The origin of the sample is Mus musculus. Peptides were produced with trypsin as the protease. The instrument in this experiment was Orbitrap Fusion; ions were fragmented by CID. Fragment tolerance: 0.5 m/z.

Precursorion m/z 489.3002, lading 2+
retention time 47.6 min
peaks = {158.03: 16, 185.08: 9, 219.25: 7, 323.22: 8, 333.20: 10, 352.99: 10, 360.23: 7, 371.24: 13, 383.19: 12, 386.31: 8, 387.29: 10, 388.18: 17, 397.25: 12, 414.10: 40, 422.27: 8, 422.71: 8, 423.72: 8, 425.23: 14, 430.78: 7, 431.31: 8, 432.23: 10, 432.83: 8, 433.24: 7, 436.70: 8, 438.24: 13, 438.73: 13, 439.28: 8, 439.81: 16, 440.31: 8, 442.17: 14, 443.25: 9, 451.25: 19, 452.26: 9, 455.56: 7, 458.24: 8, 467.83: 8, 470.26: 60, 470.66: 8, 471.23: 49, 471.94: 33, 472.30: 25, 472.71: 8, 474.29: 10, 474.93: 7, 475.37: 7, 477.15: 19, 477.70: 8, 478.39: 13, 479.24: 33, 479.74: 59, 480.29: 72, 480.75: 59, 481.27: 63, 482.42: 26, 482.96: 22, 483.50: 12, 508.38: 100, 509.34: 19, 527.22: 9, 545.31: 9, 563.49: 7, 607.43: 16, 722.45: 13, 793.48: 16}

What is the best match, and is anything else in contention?
#1 LAADVGK[iTRAQ8plex] (99%)

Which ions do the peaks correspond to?
- 508.38: y2
- 480.29: parent-H2O^2
- 470.26: b5
- 451.25: y1
- 509.34: y2 M+1
- 607.43: y3
- 793.48: y5
- 722.45: y4
- 371.24: b4
- 397.25: y5^2
- 527.22: b6
- 185.08: b2
- 432.83: y6^2

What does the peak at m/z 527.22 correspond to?
It is b6 at m/z 527.22: the first 6 residues (LAADVG), charge 1+.

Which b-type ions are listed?
b2, b4, b5 and b6.

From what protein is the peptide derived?
ADP/ATP translocase 1 (Slc25a4, P48962), residues 141 to 147; number of other genes with the same peptide: 1.

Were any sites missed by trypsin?
No, none.